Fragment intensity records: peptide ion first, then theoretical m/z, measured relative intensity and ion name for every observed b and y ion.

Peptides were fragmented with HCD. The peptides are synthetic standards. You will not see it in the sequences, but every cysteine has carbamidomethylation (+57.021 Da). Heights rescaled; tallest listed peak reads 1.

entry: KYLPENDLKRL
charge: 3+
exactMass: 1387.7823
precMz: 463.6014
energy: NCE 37
mass/charge;I(rel);Ion
208.653;0.030;y3++
265.195;0.150;y4++
288.203;0.160;y2+
292.166;0.060;b2+
322.708;0.040;y5++
379.730;0.070;y6++
405.250;0.200;b3+
416.298;0.590;y3+
444.251;0.080;y7++
492.777;1.000;y8++
502.302;0.050;b4+
529.382;0.450;y4+
549.319;0.080;y9++
631.345;0.050;b5+
644.409;0.250;y5+
758.452;0.510;y6+
860.415;0.020;b7+
887.495;0.390;y7+
984.547;0.490;y8+
END

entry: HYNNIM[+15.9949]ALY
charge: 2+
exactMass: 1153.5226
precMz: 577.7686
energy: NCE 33
mass/charge;I(rel);Ion
182.081;0.440;y1+
265.111;0.020;b4++
295.165;0.160;y2+
301.130;0.120;b2+
321.653;0.730;b5++
395.171;0.860;b6++
415.172;0.050;b3+
430.690;0.040;b7++
529.215;0.900;b4+
642.299;1.000;b5+
789.335;0.610;b6+
860.372;0.940;b7+
973.456;0.090;b8+
END

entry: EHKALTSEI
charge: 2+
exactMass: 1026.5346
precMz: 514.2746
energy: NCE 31
mass/charge;I(rel);Ion
132.102;1.000;y1+
261.145;0.144;y2+
267.109;0.645;b2+
340.690;0.033;b6++
348.177;0.111;y3+
384.206;0.133;b7++
395.204;0.189;b3+
448.727;0.222;b8++
449.224;0.222;y4+
449.753;0.133;y8++
466.241;0.378;b4+
562.308;0.100;y5+
579.325;0.311;b5+
680.373;0.167;b6+
761.440;0.355;y7+
767.405;0.278;b7+
896.447;0.311;b8+
898.499;0.056;y8+
END

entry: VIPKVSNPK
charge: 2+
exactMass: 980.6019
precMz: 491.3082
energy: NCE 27
mass/charge;I(rel);Ion
213.160;0.080;b2+
244.166;0.010;y2+
385.232;1.000;y7++
441.774;0.030;y8++
445.241;0.010;y4+
544.309;0.060;y5+
672.404;0.020;y6+
769.457;0.300;y7+
END

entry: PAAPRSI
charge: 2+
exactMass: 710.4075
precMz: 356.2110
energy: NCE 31
mass/charge;I(rel);Ion
169.097;0.250;b2+
236.648;0.010;y4++
240.134;0.040;b3+
375.235;0.030;y3+
472.288;0.280;y4+
543.325;0.470;y5+
614.362;1.000;y6+
END

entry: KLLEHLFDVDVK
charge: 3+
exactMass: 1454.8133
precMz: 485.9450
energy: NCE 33
mass/charge;I(rel);Ion
147.113;0.577;y1+
242.186;0.052;b2+
246.181;1.000;y2+
311.190;0.165;b5++
355.270;0.021;b3+
361.208;0.144;y3+
367.732;0.052;b6++
441.266;0.031;b7++
460.277;0.206;y4+
484.313;0.113;b4+
486.761;0.216;y8++
498.779;0.268;b8++
548.313;0.062;b9++
551.282;0.062;y9++
575.304;0.268;y5+
605.827;0.216;b10++
607.824;0.134;y10++
621.372;0.536;b5+
655.361;0.021;b11++
664.366;0.196;y11++
722.372;0.557;y6+
734.456;0.113;b6+
835.456;0.196;y7+
881.524;0.041;b7+
972.515;0.062;y8+
996.551;0.052;b8+
1095.620;0.021;b9+
1101.557;0.031;y9+
1210.647;0.062;b10+
END

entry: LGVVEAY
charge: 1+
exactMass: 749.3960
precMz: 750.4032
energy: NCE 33
mass/charge;I(rel);Ion
171.113;0.150;b2+
182.081;0.310;y1+
253.118;0.250;y2+
270.181;1.000;b3+
369.250;0.180;b4+
382.161;0.050;y3+
481.229;0.030;y4+
498.292;0.110;b5+
569.329;0.050;b6+
END

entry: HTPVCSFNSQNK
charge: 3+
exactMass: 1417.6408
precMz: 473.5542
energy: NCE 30
mass/charge;I(rel);Ion
131.081;0.070;y2++
147.113;0.790;y1+
218.121;0.050;b4++
239.114;0.640;b2+
261.156;0.300;y2+
336.167;0.040;b3+
435.235;0.850;b4+
476.246;0.420;y4+
590.289;1.000;y5+
595.266;0.210;b5+
682.298;0.280;b6+
737.358;0.270;y6+
824.390;0.360;y7+
END

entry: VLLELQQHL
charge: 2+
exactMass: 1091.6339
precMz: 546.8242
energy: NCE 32
mass/charge;I(rel);Ion
132.102;0.010;y1+
213.160;0.990;b2+
269.161;0.560;y2+
319.685;0.020;y5++
326.244;0.110;b3+
384.206;0.010;y6++
397.219;0.190;y3+
440.748;0.060;y7++
455.286;0.060;b4+
497.290;0.020;y8++
525.278;0.190;y4+
638.362;0.600;y5+
767.405;0.630;y6+
880.489;1.000;y7+
993.573;0.150;y8+
END

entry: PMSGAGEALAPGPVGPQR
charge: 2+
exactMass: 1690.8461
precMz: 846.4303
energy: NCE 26
mass/charge;I(rel);Ion
175.119;0.020;y1+
229.101;0.050;b2+
316.133;0.060;b3+
373.154;0.020;b4+
400.230;0.020;y3+
444.191;0.070;b5+
457.252;0.070;y4+
501.213;0.020;b6+
630.255;0.120;b7+
653.373;0.030;y6+
701.292;0.130;b8+
710.394;0.040;y7+
732.384;0.040;y16++
797.904;0.020;y17++
807.447;1.000;y8+
814.376;0.200;b9+
878.484;0.410;y9+
885.413;0.420;b10+
982.466;0.010;b11+
991.568;0.160;y10+
1039.488;0.020;b12+
1062.605;0.170;y11+
1191.648;0.030;y12+
1235.609;0.030;b14+
1248.670;0.110;y13+
1319.707;0.020;y14+
1376.728;0.030;y15+
1463.760;0.060;y16+
END

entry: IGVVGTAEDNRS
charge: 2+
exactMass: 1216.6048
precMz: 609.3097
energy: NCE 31
mass/charge;I(rel);Ion
171.113;0.170;b2+
270.181;0.490;b3+
369.250;0.060;b4+
376.194;0.150;y3+
396.678;0.020;y7++
426.271;0.020;b5+
474.723;0.070;y9++
491.221;0.060;y4+
524.257;0.020;y10++
620.263;0.140;y5+
691.301;0.230;y6+
792.348;0.230;y7+
849.370;1.000;y8+
948.438;0.490;y9+
1047.506;0.030;y10+
1104.528;0.130;y11+
END

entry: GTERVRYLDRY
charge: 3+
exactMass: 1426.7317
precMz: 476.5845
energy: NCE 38
mass/charge;I(rel);Ion
159.076;0.160;b2+
182.081;0.120;y1+
283.650;0.020;y4++
338.182;0.440;y2+
350.198;0.250;b6++
431.730;0.040;b7++
443.233;0.080;y6++
444.220;0.130;b4+
453.209;0.250;y3+
488.272;0.080;b8++
492.767;0.220;y7++
543.289;0.040;b5+
545.786;1.000;b9++
566.293;0.430;y4+
623.836;0.020;b10++
635.339;0.010;y9++
729.357;0.260;y5+
END